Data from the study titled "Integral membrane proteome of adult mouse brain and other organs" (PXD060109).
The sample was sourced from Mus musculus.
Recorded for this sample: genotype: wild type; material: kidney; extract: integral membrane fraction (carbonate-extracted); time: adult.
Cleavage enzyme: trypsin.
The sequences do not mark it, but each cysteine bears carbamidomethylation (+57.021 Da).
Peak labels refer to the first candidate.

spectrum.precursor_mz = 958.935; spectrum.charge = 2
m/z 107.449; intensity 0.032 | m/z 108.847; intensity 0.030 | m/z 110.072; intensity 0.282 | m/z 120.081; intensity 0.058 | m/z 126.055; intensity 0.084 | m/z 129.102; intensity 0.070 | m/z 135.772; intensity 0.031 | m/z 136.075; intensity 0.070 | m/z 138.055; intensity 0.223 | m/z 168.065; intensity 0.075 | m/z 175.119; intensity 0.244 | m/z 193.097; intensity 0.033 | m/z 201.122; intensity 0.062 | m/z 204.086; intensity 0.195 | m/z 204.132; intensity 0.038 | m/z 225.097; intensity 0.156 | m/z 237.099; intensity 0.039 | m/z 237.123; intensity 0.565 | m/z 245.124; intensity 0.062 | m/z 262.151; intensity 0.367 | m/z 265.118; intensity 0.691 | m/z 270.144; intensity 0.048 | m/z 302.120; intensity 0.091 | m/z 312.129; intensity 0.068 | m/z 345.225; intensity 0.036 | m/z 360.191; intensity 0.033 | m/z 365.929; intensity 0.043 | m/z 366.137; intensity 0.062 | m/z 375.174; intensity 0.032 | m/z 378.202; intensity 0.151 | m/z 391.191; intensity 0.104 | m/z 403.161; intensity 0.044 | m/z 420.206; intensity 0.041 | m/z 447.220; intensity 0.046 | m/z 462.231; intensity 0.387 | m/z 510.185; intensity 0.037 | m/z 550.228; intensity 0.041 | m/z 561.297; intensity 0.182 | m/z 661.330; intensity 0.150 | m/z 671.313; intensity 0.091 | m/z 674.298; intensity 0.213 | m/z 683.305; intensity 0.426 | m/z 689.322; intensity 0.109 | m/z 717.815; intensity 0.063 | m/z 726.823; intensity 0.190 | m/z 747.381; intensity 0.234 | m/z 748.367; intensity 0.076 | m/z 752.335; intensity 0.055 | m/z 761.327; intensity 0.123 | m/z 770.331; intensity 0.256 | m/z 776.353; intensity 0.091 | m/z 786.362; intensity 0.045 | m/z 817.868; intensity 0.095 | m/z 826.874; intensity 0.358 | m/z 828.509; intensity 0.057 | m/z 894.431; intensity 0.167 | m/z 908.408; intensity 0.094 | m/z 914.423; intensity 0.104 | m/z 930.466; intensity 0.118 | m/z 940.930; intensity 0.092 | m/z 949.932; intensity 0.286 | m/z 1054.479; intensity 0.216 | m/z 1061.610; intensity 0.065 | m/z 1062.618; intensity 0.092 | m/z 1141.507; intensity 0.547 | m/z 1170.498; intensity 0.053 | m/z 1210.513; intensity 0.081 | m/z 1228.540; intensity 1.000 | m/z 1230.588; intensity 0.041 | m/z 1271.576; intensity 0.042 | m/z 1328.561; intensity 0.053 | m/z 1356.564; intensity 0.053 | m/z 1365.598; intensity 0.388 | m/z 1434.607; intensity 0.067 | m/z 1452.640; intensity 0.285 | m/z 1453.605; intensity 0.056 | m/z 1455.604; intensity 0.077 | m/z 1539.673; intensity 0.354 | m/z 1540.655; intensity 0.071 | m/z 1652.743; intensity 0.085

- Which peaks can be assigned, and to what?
  175.119	y_1 +R
262.151	y_2 +S
391.191	y_3 +E
462.231	y_4 +A
561.297	y_5 +V
747.381	y_6 +W
894.431	y_7 +F
1054.479	y_8 +C
1141.507	y_9 +S
1228.540	y_10 +S
1365.598	y_11 +H
683.305	y_11²⁺
1452.640	y_12 +S
726.823	y_12²⁺
1539.673	y_13 +S
770.331	y_13²⁺
1652.743	y_14 +L
826.874	y_14²⁺
908.408	y_15²⁺ +Y
265.118	b_2 +TY
378.202	b_3 +L
689.322	b_6 +SSH
776.353	b_7 +S
1170.498	b_10 +SCF
1356.564	b_11 +W
245.124	y_2-NH3
1210.513	y_10-H2O
674.298	y_11-H2O²⁺
1434.607	y_12-H2O
717.815	y_12-H2O²⁺
761.327	y_13-H2O²⁺
817.868	y_14-H2O²⁺
360.191	b_3-H2O
447.220	b_4-H2O
671.313	b_6-H2O
237.123	a_2
661.330	a_6
748.367	a_7
949.932	parent-H2O²⁺
201.122	int. LS
225.097	int. SH
312.129	int. SSH
110.072	H immonium
120.081	F immonium
136.075	Y immonium

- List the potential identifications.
  #1 TYLSSHSSCFWVAESR [almost certain]